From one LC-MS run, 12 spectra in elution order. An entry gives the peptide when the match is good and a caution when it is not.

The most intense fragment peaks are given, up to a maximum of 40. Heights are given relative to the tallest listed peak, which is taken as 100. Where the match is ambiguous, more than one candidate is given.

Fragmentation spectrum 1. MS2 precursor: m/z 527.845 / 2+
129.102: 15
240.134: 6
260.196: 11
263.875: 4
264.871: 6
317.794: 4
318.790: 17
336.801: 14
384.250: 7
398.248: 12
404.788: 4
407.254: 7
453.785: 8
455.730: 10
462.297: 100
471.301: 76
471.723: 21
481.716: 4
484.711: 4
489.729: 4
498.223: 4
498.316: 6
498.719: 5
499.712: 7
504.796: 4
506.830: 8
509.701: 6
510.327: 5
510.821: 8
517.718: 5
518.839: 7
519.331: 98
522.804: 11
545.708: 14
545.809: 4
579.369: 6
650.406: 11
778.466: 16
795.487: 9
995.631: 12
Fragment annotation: 260.196 [y2 +KL], 795.487 [b7], 398.248 [b7^2], 462.297 [b8^2 +K], 579.369 [b5-NH3], 650.406 [b6-NH3], 778.466 [b7-NH3], 453.785 [b8-NH3^2], 518.839 [precursor-H2O^2], 519.331 [precursor-NH3^2]
Putative IDs: {"RRLGLAQKL": 0.90}

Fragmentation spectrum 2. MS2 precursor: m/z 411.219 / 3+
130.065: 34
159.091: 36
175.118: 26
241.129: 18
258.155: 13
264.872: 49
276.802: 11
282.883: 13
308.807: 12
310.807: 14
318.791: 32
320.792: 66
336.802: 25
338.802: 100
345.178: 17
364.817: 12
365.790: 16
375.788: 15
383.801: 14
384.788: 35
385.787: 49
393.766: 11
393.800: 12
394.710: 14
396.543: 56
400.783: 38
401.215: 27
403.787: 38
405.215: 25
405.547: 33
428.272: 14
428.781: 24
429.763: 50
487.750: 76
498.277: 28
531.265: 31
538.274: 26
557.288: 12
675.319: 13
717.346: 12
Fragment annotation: 175.118 [y1 +R], 428.272 [y3 +RP], 258.155 [y4^2 +S], 717.346 [b6], 498.277 [y4-NH3], 405.215 [precursor-H2O^3], 405.547 [precursor-NH3^3]
Putative IDs: {"ERARM(ox)GSRPR": 0.90}

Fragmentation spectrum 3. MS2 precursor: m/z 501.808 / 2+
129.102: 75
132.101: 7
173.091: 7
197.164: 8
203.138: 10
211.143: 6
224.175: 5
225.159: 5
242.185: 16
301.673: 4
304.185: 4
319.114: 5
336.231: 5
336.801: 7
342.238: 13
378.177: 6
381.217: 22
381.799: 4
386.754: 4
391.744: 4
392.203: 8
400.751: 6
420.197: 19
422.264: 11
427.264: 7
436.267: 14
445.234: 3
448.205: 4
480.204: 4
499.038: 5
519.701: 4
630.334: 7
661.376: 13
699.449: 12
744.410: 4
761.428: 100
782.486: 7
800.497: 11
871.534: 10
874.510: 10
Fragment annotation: 132.101 [y1 +L], 342.238 [y3 +PL], 761.428 [y7], 381.217 [y7^2], 874.510 [y8 +L], 242.185 [b2 +KL], 661.376 [b6], 224.175 [b2-H2O], 225.159 [b2-NH3], 211.143 [LP internal], 420.197 [PANH internal], 630.334 [PANHPL internal]
Putative IDs: {"KLPANHPLL": 0.99}

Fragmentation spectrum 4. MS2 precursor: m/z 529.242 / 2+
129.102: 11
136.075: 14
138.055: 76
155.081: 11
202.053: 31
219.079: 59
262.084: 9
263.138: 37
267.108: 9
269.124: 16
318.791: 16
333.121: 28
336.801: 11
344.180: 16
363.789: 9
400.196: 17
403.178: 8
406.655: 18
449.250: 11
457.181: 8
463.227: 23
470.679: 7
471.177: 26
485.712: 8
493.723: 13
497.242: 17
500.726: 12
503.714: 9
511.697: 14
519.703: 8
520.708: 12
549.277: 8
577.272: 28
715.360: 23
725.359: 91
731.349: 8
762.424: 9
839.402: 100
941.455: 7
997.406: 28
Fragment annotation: 263.138 [y2 +PF], 400.196 [y3 +H], 725.359 [y6 +PVE], 839.402 [y7 +N], 493.723 [y8^2 +M(ox)], 219.079 [b2 +AM(ox)], 333.121 [b3 +N], 155.081 [b2-CH4SO], 269.124 [b3-CH4SO], 731.349 [b7-CH4SO], 497.242 [precursor-CH4SO^2], 463.227 [PVEH internal]
Putative IDs: {"AM(ox)NPVEHPF": 0.99}

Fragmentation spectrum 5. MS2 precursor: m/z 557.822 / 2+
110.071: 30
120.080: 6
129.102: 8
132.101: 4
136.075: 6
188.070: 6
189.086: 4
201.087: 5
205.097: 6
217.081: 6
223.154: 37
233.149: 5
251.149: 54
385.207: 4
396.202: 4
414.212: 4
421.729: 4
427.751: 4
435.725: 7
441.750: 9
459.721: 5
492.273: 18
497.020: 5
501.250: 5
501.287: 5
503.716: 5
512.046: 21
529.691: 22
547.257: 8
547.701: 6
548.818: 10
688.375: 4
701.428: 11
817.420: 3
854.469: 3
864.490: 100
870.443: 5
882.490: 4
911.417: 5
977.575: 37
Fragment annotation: 132.101 [y1 +L], 233.149 [y2 +T], 701.428 [y6], 864.490 [y7 +Y], 977.575 [y8 +L], 251.149 [b2 +HL], 414.212 [b3 +Y], 385.207 [b6^2 +ARQ], 882.490 [b7 +L], 441.750 [b7^2], 492.273 [b8^2 +T], 396.202 [b3-H2O], 223.154 [a2], 548.818 [precursor-H2O^2], 110.071 [imm H], 136.075 [imm Y]
Putative IDs: {"HLYARQLTL": 0.99}

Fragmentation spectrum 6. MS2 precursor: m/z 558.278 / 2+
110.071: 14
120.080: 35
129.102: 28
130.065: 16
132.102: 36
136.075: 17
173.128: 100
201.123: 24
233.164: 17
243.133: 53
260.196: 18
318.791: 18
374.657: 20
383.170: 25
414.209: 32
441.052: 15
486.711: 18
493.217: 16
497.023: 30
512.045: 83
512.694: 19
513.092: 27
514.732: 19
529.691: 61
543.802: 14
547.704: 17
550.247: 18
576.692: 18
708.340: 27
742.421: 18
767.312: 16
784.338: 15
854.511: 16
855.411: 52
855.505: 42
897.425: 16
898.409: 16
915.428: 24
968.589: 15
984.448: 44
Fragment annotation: 132.102 [y1 +L], 915.428 [y7], 201.123 [b2 +SL], 708.340 [b6], 855.411 [b7 +F], 984.448 [b8 +E], 243.133 [y2-H2O], 897.425 [y7-H2O], 898.409 [y7-NH3], 173.128 [a2], 110.071 [imm H], 120.080 [imm F]
Putative IDs: {"SLQNHQFEL": 0.99}

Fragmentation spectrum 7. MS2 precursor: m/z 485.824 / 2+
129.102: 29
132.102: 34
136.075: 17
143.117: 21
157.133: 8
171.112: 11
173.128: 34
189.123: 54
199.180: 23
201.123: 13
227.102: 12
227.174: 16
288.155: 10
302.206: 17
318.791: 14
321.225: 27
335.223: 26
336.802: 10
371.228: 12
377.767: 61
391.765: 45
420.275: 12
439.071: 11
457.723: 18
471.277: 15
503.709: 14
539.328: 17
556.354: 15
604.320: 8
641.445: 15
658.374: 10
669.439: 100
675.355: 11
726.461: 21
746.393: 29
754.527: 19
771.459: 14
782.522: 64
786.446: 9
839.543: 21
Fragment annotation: 132.102 [y1 +L], 189.123 [y2 +G], 302.206 [y3 +I], 556.354 [b5], 669.439 [b6 +L], 335.223 [b6^2], 782.522 [b7 +I], 391.765 [b7^2], 839.543 [b8 +G], 420.275 [b8^2], 171.112 [y2-H2O], 539.328 [b5-NH3], 641.445 [a6], 754.527 [a7], 199.180 [LL-CO internal], 227.174 [LL internal]
Putative IDs: {"KRTGLLIGL": 0.99}

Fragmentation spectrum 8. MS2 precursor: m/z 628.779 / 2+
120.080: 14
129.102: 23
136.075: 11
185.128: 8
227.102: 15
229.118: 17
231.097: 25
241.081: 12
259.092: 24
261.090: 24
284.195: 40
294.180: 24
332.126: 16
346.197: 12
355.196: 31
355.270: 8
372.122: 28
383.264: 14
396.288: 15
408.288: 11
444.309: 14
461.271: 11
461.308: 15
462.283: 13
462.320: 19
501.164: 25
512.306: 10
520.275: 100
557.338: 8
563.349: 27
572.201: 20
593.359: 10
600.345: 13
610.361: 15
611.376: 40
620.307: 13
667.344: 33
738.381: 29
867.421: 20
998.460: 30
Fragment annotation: 294.180 [y2 +KF], 520.275 [y4 +PE], 667.344 [y5 +F], 738.381 [y6 +A], 867.421 [y7 +E], 998.460 [y8 +M], 259.092 [b2 +EE], 241.081 [b2-H2O], 372.122 [b3-H2O], 501.164 [b4-H2O], 572.201 [b5-H2O], 231.097 [a2], 227.102 [PE internal], 261.090 [EM internal], 332.126 [MEA internal], 355.196 [PEK internal], 120.080 [imm F]
Putative IDs: {"EEMEAFPEKF": 0.99}

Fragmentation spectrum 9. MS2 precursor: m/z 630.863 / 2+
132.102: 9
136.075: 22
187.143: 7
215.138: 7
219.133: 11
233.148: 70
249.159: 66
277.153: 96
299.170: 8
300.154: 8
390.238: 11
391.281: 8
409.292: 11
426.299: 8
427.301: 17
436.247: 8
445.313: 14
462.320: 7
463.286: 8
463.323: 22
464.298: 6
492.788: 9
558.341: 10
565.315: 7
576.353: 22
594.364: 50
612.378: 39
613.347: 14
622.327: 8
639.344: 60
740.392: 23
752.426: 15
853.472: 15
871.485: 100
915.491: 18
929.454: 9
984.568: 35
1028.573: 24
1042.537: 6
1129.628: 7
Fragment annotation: 132.102 [y1 +L], 233.148 [y2 +T], 871.485 [y8], 436.247 [y8^2], 984.568 [y9 +L], 492.788 [y9^2], 277.153 [b2 +YL], 390.238 [b3 +L], 915.491 [b8], 1028.573 [b9 +I], 1129.628 [b10 +T], 565.315 [b10^2], 215.138 [y2-H2O], 853.472 [y8-H2O], 249.159 [a2], 299.170 [QGI internal], 639.344 [PKDQGI internal], 136.075 [imm Y]
Putative IDs: {"YLLPKDQGITL": 0.99}

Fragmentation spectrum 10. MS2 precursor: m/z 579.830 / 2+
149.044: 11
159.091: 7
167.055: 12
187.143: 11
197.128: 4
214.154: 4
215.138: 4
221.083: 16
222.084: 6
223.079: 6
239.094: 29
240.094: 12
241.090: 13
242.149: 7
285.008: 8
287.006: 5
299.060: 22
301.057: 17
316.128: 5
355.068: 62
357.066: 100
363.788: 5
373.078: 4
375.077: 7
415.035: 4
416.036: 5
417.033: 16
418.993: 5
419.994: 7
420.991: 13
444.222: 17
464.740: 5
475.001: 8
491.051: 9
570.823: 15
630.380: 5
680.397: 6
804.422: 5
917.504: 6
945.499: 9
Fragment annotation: 917.504 [y9], 242.149 [b2 +QI], 214.154 [a2], 570.823 [precursor-H2O^2], 159.091 [imm W]
Putative IDs: {"QITLWGSLAAV": 0.40, "something else": 0.60}

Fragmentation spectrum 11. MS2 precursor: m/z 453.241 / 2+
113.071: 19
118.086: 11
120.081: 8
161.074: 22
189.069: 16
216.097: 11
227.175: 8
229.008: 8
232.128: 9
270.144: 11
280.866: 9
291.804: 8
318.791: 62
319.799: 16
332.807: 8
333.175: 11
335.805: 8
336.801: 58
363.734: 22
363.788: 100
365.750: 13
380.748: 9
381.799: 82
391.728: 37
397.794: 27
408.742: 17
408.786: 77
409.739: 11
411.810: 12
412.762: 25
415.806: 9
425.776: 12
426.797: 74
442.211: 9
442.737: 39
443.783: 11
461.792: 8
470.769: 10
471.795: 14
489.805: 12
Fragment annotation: 118.086 [y1 +V], 232.128 [y2 +N], 333.175 [y3 +T], 189.069 [b2 +GM], 442.211 [b5-H2O], 161.074 [a2]
Putative IDs: {"GMLSAITNV": 0.90}

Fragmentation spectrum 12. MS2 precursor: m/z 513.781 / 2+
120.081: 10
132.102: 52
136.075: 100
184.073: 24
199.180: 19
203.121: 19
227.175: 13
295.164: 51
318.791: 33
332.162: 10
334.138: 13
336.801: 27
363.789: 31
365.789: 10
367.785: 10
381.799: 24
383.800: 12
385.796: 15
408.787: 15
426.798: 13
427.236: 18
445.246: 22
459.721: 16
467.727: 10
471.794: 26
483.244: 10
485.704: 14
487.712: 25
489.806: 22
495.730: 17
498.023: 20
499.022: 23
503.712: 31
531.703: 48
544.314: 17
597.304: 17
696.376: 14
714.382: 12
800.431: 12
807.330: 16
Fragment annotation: 132.102 [y1 +L], 295.164 [y2 +Y], 483.244 [y4 +ST], 332.162 [b3 +VMT], 445.246 [b4 +L], 544.314 [b5 +V], 427.236 [b4-H2O], 714.382 [b7-H2O], 203.121 [a2], 136.075 [imm Y]
Putative IDs: {"VMTLVSTYL": 0.99}

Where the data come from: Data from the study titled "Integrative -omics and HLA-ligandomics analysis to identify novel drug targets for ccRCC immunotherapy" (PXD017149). Source species: Homo sapiens. These peptides were analyzed without prior protease digestion. The instrument in this experiment was LTQ Orbitrap; ions were fragmented by HCD.